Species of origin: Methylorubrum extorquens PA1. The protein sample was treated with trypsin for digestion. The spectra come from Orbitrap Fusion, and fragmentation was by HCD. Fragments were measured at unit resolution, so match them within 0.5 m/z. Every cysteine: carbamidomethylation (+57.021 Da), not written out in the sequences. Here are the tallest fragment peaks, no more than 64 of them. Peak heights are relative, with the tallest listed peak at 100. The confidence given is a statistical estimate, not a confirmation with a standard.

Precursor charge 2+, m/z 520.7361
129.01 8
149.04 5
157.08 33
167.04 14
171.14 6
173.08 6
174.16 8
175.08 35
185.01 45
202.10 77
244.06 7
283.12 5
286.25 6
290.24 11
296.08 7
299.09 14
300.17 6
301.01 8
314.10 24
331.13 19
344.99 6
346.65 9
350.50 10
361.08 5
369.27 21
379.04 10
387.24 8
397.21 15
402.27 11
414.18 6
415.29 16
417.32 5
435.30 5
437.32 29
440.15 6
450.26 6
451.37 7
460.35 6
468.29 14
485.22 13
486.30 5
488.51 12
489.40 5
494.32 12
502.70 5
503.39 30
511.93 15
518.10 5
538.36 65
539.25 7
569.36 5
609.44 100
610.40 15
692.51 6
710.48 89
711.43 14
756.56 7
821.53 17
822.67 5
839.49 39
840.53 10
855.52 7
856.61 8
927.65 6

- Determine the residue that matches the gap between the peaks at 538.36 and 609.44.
  The gap amounts to 71.08; the matching residue is alanine (A) at residue mass 71.04.

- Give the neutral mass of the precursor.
  Result 1039.458 Da; calc: (m/z − 1.00728) × 2.

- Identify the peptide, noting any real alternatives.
  SNETATFDR
Confidence: 99%
Not ruled out: none in contention

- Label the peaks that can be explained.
  157.08 is y1-18, 174.16 is a2, 175.08 is y1, 185.01 is b2-17, 202.10 is b2, 290.24 is y2, 314.10 is b3-17, 331.13 is b3, 414.18 is b4-18, 415.29 is b4-17, 437.32 is y3, 485.22 is b5-18, 503.39 is b5, 511.93 is precursor-18^2, 538.36 is y4, 539.25 is y4 M+1, 609.44 is y5, 610.40 is y5 M+1, 692.51 is y6-18, 710.48 is y6, 711.43 is y6 M+1, 821.53 is y7-18, 822.67 is y7-18 M+1, 839.49 is y7, 840.53 is y7 M+1